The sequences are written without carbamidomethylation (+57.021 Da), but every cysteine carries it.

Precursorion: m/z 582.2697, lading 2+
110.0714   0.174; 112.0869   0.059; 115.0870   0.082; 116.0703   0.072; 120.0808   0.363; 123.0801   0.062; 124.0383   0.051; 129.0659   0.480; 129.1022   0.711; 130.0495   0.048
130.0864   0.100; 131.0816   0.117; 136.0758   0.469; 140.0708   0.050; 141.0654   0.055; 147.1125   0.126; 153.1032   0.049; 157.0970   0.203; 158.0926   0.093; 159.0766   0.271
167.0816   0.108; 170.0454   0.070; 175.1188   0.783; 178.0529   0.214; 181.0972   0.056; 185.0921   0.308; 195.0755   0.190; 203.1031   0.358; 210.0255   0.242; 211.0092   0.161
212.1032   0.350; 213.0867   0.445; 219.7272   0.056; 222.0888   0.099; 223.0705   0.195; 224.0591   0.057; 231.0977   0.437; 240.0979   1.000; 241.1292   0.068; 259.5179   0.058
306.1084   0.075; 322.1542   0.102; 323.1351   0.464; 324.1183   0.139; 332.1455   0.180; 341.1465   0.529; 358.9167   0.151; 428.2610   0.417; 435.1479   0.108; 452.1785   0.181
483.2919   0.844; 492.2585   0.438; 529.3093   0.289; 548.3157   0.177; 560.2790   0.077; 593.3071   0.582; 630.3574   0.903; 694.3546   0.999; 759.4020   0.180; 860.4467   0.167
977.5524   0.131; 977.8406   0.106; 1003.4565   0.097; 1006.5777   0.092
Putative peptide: [-17.0265]-QQTETTGLM[+15.9949]R (0.99)
Formula: C46H78N14O19S; Calculated mass: 1162.5288 Da; Mass error: -3.4 ppm; Explained intensity: 50%; Bond coverage: 7 of 9; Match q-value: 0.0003
Fragment assignments: 240.10 = b2, 694.35 = y6, 630.36 = y6-64, 175.12 = y1, 593.31 = y5, 341.15 = b3, 323.14 = b3-18, 492.26 = y4, 428.26 = y4-64, 212.10 = a2, 529.31 = y5-64, 223.07 = b2-17, 452.18 = b4-18, 759.40 = y7-64, 332.15 = int. TET, 860.45 = y8-64, 324.12 = b3-17, 322.15 = y2, 222.09 = b2-18, 158.09 = y1-17, 112.09 = imm(R-17)

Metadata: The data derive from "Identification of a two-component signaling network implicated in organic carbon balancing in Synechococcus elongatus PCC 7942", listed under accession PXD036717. Sample species: Synechococcus elongatus PCC 7942 = FACHB-805. Recorded for this sample: strain: PCC 7942; material: cells; genotype: sucrose export strain (CscB-SPS); extract: streptavidin-enriched biotinylated proteins; comparison: RpaA-APEX2 bait versus parent strain without fusion. Proteins were proteolysed with trypsin. Instrument: Q Exactive. Fragment peaks have been charge-reduced to 1+ wherever their charge could be determined.